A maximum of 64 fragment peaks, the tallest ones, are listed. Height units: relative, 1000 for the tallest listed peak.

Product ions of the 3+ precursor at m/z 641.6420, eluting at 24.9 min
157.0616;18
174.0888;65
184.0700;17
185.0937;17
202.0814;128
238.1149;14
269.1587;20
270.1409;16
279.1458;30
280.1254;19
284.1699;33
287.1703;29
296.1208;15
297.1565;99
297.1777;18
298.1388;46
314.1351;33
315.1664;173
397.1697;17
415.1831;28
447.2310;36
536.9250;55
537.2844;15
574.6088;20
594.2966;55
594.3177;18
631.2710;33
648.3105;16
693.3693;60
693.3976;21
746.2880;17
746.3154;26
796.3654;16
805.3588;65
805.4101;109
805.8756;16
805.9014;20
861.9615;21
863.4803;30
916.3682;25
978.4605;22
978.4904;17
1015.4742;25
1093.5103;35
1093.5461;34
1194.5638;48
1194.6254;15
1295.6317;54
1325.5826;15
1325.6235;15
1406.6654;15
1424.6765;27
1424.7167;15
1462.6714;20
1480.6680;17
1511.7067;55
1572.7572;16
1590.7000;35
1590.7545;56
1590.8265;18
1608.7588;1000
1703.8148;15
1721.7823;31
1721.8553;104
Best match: NSLPSETTDDGLVFYHK - 0.99
Mods: none
Chemical formula: C85H127N21O30
Bond coverage: 13 of 16
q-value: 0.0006
From protein: 14-3-3 domain-containing protein (T265_06616, A0A074ZFH9)
Stretches of unproven order: N1-S2, G11-L12, H16-K17
Explained peaks: 174.0888 -> a2, 184.0700 -> b2-H2O, 185.0937 -> internal PS, 202.0814 -> b2, 284.1699 -> y2, 287.1703 -> a3, 297.1565 -> b3-H2O, 298.1388 -> b3-NH3, 314.1351 -> internal PSE, 315.1664 -> b3, 415.1831 -> internal PSET, 447.2310 -> y3, 536.9250 -> y14+++, 594.2966 -> y4, 648.3105 -> y11++, 693.3693 -> y5, 796.3654 -> y14-NH3++, 863.4803 -> y7, 978.4904 -> y8, 1093.5461 -> y9, 1194.5638 -> y10, 1295.6317 -> y11, 1406.6654 -> y12-H2O, 1424.6765 -> y12, 1511.7067 -> y13, 1590.7545 -> y14-H2O, 1608.7588 -> y14, 1703.8148 -> y15-H2O, 1721.8553 -> y15

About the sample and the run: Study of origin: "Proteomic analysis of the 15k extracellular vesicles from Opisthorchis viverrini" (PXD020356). Source organism: Opisthorchis viverrini. Experimental condition: material: extracellular vesicles pelleting at 15,000 g (microvesicles); extract: EV cargo (luminal) proteins. The proteins underwent trypsin digestion. The instrument was TripleTOF 6600.